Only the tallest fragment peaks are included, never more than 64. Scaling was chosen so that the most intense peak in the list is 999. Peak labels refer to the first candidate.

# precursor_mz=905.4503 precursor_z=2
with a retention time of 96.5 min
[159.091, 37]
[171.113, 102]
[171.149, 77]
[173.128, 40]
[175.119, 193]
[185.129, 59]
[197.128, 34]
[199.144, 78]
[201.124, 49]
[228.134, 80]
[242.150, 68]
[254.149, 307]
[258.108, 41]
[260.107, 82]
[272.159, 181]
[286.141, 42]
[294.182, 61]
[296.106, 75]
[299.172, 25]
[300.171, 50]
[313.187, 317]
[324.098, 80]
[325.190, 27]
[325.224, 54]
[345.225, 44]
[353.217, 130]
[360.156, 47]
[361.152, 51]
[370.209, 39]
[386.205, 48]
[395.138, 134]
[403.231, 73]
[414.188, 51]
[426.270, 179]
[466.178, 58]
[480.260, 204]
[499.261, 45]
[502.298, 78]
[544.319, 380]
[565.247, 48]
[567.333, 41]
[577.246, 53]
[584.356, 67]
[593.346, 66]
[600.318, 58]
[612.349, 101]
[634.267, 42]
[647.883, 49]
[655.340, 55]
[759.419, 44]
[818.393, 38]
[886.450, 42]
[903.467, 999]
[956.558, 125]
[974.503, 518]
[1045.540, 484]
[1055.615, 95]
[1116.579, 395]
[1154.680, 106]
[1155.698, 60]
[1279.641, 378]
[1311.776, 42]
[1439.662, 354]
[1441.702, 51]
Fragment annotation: y1+ +R at 175.119; y3+ +AV at 345.225; y5+ +AQ at 544.319; y8+ +PFD at 903.467; y9+ +A at 974.503; y10+ +A at 1045.540; y11+ +A at 1116.579; y12+ +Y at 1279.641; y13+ +C(cam) at 1439.662; b2+ +GL at 171.113; b3+ +T at 272.159; b3-H2O+ at 254.149; b4-H2O+ at 353.217; b8-H2O+ at 818.393; int(TV-CO) at 173.128; int(TV) at 201.124; int(VC(cam)) at 260.107; int(C(cam)Y-CO) at 296.106; int(QAV) at 299.172; int(C(cam)Y) at 324.098; int(PFD) at 360.156; int(TVC(cam)) at 361.152; int(AQAV) at 370.209; int(C(cam)YA) at 395.138; int(C(cam)YAA) at 466.178
Likeliest peptide: GLTVC(cam)YAAAPFDAQAVR
Est. probability: 0.99
Elemental formula: C80H124N22O24S
Monoisotopic mass: 1808.8880 Da
Intensity explained: 65%
Backbone bonds with an ion: 11 of 16
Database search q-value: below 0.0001
Protein match: Ribokinase (rbsK, Q5LWG8)

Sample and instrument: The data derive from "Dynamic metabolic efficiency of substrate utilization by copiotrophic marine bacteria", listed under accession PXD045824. Organisms in this study: Alteromonas macleodii and Ruegeria pomeroyi DSS-3. Sample details: strain: DSS-3; material: cells; medium: acetate. Proteins were proteolysed with trypsin. The measurements were made on Orbitrap Fusion.